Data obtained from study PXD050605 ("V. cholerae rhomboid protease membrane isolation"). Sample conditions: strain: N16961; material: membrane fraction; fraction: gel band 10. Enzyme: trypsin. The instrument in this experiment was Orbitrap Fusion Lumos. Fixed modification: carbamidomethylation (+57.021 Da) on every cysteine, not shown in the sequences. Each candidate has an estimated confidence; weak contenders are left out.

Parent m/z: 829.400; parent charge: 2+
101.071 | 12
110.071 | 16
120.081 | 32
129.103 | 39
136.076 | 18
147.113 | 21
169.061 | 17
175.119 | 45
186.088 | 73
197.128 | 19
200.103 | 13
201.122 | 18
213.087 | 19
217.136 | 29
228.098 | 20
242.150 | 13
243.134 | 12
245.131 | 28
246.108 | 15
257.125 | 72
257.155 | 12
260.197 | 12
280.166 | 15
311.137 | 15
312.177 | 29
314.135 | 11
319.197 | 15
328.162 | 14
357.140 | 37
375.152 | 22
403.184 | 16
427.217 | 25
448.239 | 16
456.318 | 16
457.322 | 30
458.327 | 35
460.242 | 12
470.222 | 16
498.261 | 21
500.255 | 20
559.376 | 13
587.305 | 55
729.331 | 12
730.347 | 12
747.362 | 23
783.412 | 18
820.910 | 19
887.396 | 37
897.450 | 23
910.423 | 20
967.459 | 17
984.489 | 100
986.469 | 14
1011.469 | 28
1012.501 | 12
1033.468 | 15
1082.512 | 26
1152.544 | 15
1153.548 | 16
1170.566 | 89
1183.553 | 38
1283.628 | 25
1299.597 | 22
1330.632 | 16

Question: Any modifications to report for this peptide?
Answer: None.

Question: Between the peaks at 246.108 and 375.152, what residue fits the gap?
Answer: Observed difference: 129.044. Matching residue: glutamate (E). Residue mass: 129.043.

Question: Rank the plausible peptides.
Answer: SGTELWSNTQLEHR
Match confidence: 0.99

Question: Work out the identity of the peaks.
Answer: immonium Q (101.071), immonium H (110.071), y1 (175.119), b3-H2O (228.098), b3 (246.108), y2 (312.177), b4-H2O (357.140), b4 (375.152), b5-H2O (470.222), y6 (783.412), y7 (897.450), y8-NH3 (967.459), y8 (984.489), y9-H2O (1152.544), y9-NH3 (1153.548), y9 (1170.566)
Likely interfering peptide: MLLPDTVGTGGDSHTR, charge 2, m/z 828.90; its peaks: b2 (245.131), y4 (500.255), y7 (729.331), y9 (887.396), y10 (986.469), y13 (1299.597)